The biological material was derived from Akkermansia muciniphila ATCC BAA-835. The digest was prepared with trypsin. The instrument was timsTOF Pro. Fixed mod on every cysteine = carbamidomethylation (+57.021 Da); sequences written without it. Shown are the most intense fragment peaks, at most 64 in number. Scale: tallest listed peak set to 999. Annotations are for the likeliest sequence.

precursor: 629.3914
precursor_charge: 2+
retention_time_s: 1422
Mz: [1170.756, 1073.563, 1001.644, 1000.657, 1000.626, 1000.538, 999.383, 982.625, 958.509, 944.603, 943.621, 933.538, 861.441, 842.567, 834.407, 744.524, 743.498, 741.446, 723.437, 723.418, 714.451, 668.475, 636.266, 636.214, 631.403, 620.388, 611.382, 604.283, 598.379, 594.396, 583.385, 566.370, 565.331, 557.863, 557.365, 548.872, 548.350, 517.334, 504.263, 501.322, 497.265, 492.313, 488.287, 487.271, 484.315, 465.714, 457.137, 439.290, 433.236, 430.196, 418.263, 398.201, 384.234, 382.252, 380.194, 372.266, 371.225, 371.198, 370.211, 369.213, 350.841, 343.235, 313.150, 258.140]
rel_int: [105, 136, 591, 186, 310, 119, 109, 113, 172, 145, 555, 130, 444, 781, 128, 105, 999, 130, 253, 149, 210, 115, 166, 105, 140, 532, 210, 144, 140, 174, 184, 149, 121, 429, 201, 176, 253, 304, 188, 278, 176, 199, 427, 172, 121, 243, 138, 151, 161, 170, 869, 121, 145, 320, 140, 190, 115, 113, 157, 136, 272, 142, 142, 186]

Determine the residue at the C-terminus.
Lysine [K].

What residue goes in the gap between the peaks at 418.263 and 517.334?
Observed 99.071, residue mass 99.068, matched to valine (V).

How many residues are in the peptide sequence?
Peptide length = 13 residues.

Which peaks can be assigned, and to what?
y4 418.263
y5 +V 517.334
y7 +LL 743.498
y8 +V 842.567
y9 +T 943.621
y10 +G 1000.626
y11 2+ +L 557.365
y12 +G 1170.756
b3 +SGL 258.140
b8 741.446
y10-H2O 982.625
y10-NH3 2+ 492.313
y11-H2O 2+ 548.350
b5-H2O 398.201
b6-H2O 497.265
b8-H2O 723.437
precursor-H2O 2+ 620.388
int(LGTV) 371.225

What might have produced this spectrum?
SGLGTVLLVSALK - almost certain

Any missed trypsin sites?
No.